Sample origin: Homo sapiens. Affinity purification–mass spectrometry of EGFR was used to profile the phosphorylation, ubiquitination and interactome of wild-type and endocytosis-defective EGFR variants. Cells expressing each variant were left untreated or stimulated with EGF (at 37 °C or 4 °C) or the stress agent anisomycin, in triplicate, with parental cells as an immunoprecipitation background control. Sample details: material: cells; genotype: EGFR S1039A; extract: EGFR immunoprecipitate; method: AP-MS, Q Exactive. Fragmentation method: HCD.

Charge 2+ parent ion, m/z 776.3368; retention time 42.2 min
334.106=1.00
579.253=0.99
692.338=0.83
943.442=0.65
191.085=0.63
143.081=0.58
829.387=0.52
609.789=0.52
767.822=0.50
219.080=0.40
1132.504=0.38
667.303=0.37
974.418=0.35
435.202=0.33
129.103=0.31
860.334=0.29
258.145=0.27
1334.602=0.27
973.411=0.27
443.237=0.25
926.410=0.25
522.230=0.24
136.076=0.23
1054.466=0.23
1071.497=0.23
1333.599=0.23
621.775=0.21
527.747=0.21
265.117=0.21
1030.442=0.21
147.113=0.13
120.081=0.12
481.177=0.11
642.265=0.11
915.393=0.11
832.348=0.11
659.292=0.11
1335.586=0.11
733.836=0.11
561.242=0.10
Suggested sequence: SMDFQNHLGSC(+57.02)QK
Assignment confidence: 0.99
Alternative assignments: n/a
PTMs: carbamidomethylation on C11; Chemical formula: C63H98N20O22S2; Precursor error: -1.0 ppm; Cleavages seen: 9 of 12; From protein: Epidermal growth factor receptor (EGFR, P00533); Species: Homo sapiens; Order not fixed by the main ion series: S1-M2, N6-H7, C11-Q12
Marked peaks: 120.081 = F immonium; 129.103 = y1-H2O+; 147.113 = y1+; 191.085 = a2+; 219.080 = b2+; 258.145 = y2-NH3+; 334.106 = b3+; 435.202 = y3+; 481.177 = b4+; 522.230 = y4+; 527.747 = y9-NH3++; 561.242 = y5-H2O+; 579.253 = y5+; 609.789 = y10++; 667.303 = y11++; 692.338 = y6+; 767.822 = p-NH3++; 860.334 = b7+; 926.410 = y8-NH3+; 943.442 = y8+; 973.411 = b8+; 1030.442 = b9+; 1054.466 = y9-NH3+; 1071.497 = y9+; 1333.599 = y11+; 1334.602 = y11+ iso1